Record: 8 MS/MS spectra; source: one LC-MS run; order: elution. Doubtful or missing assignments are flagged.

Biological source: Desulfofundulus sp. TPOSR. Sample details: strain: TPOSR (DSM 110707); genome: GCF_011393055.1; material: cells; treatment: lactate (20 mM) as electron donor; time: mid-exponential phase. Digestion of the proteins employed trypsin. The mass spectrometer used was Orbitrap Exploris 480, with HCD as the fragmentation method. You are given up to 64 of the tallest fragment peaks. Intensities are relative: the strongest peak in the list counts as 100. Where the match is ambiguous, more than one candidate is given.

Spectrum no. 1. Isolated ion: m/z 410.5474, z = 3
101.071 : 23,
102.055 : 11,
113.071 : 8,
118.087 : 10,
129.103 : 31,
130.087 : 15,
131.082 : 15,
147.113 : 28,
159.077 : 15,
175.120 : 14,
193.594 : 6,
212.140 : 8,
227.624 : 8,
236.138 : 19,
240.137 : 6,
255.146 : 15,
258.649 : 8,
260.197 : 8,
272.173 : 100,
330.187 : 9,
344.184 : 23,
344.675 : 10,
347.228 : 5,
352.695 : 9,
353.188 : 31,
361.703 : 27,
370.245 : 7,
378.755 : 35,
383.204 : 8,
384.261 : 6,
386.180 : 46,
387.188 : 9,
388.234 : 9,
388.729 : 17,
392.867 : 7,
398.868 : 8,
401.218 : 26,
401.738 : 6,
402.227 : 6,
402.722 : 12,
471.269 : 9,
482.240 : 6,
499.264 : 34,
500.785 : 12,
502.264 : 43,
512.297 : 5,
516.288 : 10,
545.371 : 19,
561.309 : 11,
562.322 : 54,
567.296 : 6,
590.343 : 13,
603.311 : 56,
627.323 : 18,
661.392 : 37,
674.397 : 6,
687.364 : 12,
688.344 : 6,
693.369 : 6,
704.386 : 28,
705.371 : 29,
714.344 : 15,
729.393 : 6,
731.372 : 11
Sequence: DNRIQTTEPR
How sure: 99%
Fragment assignments:
- immonium Q, 101.071
- immonium E, 102.055
- y1+, 175.120
- b3++, 193.594
- y2-NH3+, 255.146
- y2+, 272.173
- y3-H2O+, 383.204
- b3+, 386.180
- y3+, 401.218
- a4+, 471.269
- b4-NH3+, 482.240
- b4+, 499.264
- y8++, 500.785
- y4+, 502.264
- int(NRIQ), 512.297
- y5+, 603.311
- b5+, 627.323
- y6-NH3+, 714.344
- y6+, 731.372

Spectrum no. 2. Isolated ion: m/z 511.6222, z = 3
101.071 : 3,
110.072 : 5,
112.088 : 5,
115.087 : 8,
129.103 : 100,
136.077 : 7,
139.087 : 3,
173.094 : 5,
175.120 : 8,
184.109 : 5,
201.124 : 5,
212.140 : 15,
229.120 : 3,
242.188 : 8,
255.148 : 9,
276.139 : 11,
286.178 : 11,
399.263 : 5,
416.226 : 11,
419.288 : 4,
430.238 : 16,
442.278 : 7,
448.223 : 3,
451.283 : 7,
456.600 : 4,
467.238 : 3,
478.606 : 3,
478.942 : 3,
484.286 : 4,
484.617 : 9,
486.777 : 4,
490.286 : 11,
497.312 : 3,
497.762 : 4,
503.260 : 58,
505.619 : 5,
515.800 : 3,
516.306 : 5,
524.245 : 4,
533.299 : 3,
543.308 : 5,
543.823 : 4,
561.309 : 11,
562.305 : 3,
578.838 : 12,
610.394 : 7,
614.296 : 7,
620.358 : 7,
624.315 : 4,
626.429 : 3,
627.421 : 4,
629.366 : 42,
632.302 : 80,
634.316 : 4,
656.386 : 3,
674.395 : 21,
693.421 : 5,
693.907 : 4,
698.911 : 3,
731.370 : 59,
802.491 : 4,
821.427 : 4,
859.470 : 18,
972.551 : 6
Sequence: M(ox)KTALLKVESGSPR
How sure: 99%
Fragment assignments:
- immonium R-NH3, 112.088
- int(TA), 173.094
- y1+, 175.120
- int(VE-CO), 201.124
- b2-CH4SO+, 212.140
- int(VE), 229.120
- int(LK), 242.188
- y2-NH3+, 255.148
- b2+, 276.139
- int(TAL), 286.178
- int(TALL), 399.263
- y4+, 416.226
- y8++, 430.238
- b8-H2O++, 442.278
- b4+, 448.223
- b8++, 451.283
- y9++, 486.777
- b5-CH4SO+, 497.312
- y5+, 503.260
- precursor-H2O+++, 505.619
- b9++, 515.800
- b5+, 561.309
- y11++, 578.838
- b6-CH4SO+, 610.394
- y6-H2O+, 614.296
- y12-H2O++, 620.358
- y12++, 629.366
- y6+, 632.302
- b6-H2O+, 656.386
- b6+, 674.395
- y13++, 693.421
- y7+, 731.370
- b7+, 802.491
- y8+, 859.470
- y9+, 972.551

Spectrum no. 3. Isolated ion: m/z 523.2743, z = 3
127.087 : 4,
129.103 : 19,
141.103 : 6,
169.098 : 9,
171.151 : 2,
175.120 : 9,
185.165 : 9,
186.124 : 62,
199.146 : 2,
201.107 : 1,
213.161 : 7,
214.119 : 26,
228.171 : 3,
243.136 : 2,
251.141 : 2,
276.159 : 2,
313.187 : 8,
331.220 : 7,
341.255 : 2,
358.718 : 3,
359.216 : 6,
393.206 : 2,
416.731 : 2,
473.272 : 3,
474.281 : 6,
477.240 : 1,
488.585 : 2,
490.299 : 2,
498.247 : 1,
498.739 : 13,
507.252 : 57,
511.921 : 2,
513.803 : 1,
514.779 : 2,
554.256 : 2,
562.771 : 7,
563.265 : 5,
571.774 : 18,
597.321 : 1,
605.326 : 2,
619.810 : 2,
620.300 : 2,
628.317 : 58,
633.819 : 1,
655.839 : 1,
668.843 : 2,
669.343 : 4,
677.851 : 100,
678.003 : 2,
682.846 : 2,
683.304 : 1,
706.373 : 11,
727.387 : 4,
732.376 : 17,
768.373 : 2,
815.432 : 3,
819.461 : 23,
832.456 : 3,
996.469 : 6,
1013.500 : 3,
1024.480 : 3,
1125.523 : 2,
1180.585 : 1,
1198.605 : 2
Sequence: NVVLEPMTSHERR
How sure: 99%
Fragment assignments:
- int(VV-CO), 171.151
- y1+, 175.120
- int(VL-CO), 185.165
- a2+, 186.124
- int(VV), 199.146
- int(VL), 213.161
- b2+, 214.119
- int(LE), 243.136
- b3+, 313.187
- y2+, 331.220
- y6++, 393.206
- y8-H2O++, 498.247
- y8-NH3++, 498.739
- y8++, 507.252
- y9-H2O++, 562.771
- y9-NH3++, 563.265
- y9++, 571.774
- y4+, 597.321
- y10-NH3++, 619.810
- y10++, 628.317
- y11-H2O++, 668.843
- y11-NH3++, 669.343
- y11++, 677.851
- y12++, 727.387
- y6-NH3+, 768.373
- y8-NH3+, 996.469
- y8+, 1013.500
- y9-NH3+, 1125.523
Another precursor seems to contribute: VKITDTTLR, 2+, precursor 523.82. Ions: b2+ 228.171, b3+ 341.255, y4+ 490.299, y5+ 605.326, y6+ 706.373, y7+ 819.461

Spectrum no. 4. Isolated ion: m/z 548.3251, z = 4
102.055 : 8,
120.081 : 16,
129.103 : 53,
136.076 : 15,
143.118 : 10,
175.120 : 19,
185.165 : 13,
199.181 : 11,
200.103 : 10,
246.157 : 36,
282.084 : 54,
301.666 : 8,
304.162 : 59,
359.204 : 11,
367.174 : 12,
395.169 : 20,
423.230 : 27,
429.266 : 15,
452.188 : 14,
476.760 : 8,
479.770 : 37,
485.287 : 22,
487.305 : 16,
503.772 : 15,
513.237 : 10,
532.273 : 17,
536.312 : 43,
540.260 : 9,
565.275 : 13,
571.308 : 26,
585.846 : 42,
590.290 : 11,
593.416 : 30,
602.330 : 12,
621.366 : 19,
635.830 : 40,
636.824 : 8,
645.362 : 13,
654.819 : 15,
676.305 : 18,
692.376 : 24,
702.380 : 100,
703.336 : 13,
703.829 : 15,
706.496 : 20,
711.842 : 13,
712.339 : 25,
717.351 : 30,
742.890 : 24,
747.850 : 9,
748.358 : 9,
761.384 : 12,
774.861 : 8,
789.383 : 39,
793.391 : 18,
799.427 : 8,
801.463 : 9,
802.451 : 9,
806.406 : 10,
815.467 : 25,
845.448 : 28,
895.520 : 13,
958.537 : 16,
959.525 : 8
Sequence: LRLPILTLEGDKPNRLDAR
How sure: 90%
Fragment assignments:
- immonium E, 102.055
- y1+, 175.120
- y2+, 246.157
- y8-NH3++, 476.760
- y8++, 485.287
- y10++, 571.308
- b5+, 593.416
- y11++, 635.830
- y12++, 692.376
- b6+, 706.496
- y13++, 742.890
- y14++, 799.427
Another precursor seems to contribute: RPDGSYIKFDENAAVIIKDDKSPR, 5+, precursor 547.69. Ions: y3+ 359.204, y5+ 602.330, b6+ 676.305, y6+ 717.351, y7+ 845.448, y8+ 958.537

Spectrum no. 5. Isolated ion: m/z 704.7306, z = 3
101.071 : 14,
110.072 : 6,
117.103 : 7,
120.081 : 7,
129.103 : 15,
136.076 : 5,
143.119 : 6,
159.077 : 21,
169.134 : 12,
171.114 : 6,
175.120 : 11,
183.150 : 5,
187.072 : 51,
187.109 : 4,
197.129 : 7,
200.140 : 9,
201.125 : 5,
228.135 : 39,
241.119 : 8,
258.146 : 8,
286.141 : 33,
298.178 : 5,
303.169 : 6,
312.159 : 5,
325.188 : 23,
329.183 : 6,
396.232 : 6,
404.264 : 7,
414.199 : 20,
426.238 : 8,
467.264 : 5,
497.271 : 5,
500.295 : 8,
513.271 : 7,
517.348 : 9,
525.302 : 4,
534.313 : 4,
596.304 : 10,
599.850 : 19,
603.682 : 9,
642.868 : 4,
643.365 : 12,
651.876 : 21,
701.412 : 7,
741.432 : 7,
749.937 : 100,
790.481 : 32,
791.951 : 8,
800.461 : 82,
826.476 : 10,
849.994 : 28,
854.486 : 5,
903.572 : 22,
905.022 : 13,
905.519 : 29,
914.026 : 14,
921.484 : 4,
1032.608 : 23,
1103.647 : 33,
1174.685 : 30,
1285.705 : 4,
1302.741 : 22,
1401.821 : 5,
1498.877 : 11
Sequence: DAVQVTPVQAAEISSVLTKR
How sure: 99%
Fragment assignments:
- immonium Q, 101.071
- int(AV-CO), 143.119
- a2+, 159.077
- int(PV-CO), 169.134
- int(AV), 171.114
- y1+, 175.120
- b2+, 187.072
- int(SV), 187.109
- int(PV), 197.129
- int(VQ-CO), 200.140
- int(VT), 201.125
- int(VQ), 228.135
- a3+, 258.146
- b3+, 286.141
- int(VTP), 298.178
- int(PVQ), 325.188
- int(QVT), 329.183
- y3+, 404.264
- b4+, 414.199
- int(QVTP), 426.238
- int(PVQAA), 467.264
- b5+, 513.271
- y4+, 517.348
- b6-H2O+, 596.304
- y12-H2O++, 642.868
- y12-NH3++, 643.365
- y12++, 651.876
- y13++, 701.412
- y14++, 749.937
- y7+, 790.481
- y15-NH3++, 791.951
- y15++, 800.461
- y16++, 849.994
- y8+, 903.572
- y17-H2O++, 905.022
- y17-NH3++, 905.519
- y17++, 914.026
- y9+, 1032.608
- y10+, 1103.647
- y11+, 1174.685
- y12+, 1302.741
- y13+, 1401.821
- y14+, 1498.877

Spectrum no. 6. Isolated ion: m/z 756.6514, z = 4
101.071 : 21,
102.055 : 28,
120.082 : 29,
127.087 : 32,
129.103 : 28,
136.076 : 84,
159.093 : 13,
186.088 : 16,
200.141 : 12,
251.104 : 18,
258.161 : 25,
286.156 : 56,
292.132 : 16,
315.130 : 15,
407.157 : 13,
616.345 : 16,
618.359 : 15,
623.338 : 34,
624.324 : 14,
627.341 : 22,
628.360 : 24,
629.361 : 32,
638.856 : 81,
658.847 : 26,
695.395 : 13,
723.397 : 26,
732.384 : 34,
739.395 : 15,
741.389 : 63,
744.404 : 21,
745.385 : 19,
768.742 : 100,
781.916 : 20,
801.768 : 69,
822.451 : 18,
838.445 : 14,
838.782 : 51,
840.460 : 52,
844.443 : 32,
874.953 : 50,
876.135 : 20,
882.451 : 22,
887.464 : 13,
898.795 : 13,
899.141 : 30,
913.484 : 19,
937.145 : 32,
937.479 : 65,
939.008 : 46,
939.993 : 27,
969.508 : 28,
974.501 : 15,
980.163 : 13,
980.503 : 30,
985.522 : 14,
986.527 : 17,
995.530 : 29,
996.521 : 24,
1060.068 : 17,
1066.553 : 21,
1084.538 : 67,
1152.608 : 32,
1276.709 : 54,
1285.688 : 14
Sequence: VWINVDRYGNTSAASIPLALHEALEAGR
How sure: 90%
Fragment assignments:
- immonium E, 102.055
- immonium Y, 136.076
- immonium W, 159.093
- a2+, 258.161
- b2+, 286.156
- y6+, 616.345
- y12++, 638.856
- y13++, 695.395
- y7+, 745.385
- y8+, 882.451
- y26+++, 913.484
- y9+, 995.530
- y10+, 1066.553
- y12+, 1276.709

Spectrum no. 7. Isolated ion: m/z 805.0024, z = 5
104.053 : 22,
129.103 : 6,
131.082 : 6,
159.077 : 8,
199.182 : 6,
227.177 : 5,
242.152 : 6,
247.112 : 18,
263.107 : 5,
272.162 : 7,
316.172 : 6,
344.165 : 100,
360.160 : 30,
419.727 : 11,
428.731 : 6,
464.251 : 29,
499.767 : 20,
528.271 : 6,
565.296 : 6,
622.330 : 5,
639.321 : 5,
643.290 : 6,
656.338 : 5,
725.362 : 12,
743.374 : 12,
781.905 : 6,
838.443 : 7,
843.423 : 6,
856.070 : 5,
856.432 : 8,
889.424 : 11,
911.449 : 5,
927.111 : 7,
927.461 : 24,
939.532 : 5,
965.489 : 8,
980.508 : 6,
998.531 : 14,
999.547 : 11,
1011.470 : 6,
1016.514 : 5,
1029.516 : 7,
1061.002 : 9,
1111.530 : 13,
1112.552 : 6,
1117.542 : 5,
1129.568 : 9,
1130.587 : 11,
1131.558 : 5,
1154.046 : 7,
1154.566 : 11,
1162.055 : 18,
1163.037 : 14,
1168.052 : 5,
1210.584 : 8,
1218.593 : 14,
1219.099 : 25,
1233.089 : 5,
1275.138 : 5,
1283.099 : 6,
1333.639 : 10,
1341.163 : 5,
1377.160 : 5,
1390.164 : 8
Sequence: SALQNAASIAAMILTTETLVAEKPEKEKDTGM(ox)GGGM(ox)PPM
How sure: 75%
Other possibilities: SALQNAASIAAMILTTETLVAEKPEKEKDTGM(ox)GGGMPPM(ox), 5%; SALQNAASIAAMILTTETLVAEKPEKEKDTGMGGGM(ox)PPM(ox), 5%
Fragment assignments, taking the likeliest candidate:
- immonium M, 104.053
- a2+, 131.082
- b2+, 159.077
- int(IL-CO), 199.182
- int(IL), 227.177
- int(LQ), 242.152
- y2+, 247.112
- b3+, 272.162
- int(AMI), 316.172
- y3+, 344.165
- b7-NH3+, 639.321
- b7+, 656.338
- b8-H2O+, 725.362
- b8+, 743.374
- b9-H2O+, 838.443
- y25+++, 889.424
- y26+++, 927.111
- b11-H2O+, 980.508
- b11+, 998.531
- y19++, 1011.470
- y20++, 1061.002
- b12-NH3+, 1112.552
- y21++, 1117.542
- b12+, 1129.568
- y22++, 1168.052
- y24++, 1283.099
- y25++, 1333.639
- y26++, 1390.164

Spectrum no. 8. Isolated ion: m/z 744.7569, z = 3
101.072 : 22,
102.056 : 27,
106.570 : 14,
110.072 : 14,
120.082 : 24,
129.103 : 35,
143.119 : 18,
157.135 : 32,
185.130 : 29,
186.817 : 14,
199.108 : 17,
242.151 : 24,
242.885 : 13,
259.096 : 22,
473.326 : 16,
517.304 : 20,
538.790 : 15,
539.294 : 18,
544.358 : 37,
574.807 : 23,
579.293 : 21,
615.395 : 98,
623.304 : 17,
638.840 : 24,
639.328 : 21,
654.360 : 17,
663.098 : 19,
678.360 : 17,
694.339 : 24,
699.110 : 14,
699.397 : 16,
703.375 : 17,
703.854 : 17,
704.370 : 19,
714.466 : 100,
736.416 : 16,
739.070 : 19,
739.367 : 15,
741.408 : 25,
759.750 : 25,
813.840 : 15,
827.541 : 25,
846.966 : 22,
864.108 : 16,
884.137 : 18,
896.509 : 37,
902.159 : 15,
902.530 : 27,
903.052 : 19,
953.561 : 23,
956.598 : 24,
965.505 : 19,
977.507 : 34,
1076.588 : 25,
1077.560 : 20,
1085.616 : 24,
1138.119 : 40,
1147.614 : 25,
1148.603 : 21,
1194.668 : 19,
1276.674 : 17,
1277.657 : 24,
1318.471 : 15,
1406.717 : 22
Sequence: EAQLHVALDVAEEIVAALRGK
How sure: 99%
Fragment assignments:
- immonium Q, 101.072
- a1+, 102.056
- immonium H, 110.072
- y1-H2O+, 129.103
- int(VAA), 242.151
- y4+, 473.326
- b10++, 538.790
- b10++ M+1, 539.294
- y5+, 544.358
- b5+, 579.293
- y6+, 615.395
- b12++, 638.840
- b6+, 678.360
- b13-H2O++, 694.339
- y7+, 714.466
- precursor-NH3+++, 739.070
- y8+, 827.541
- y9+, 956.598
- b9+, 977.507
- b10+, 1076.588
- y10+, 1085.616
- b11+, 1147.614
- b12+, 1276.674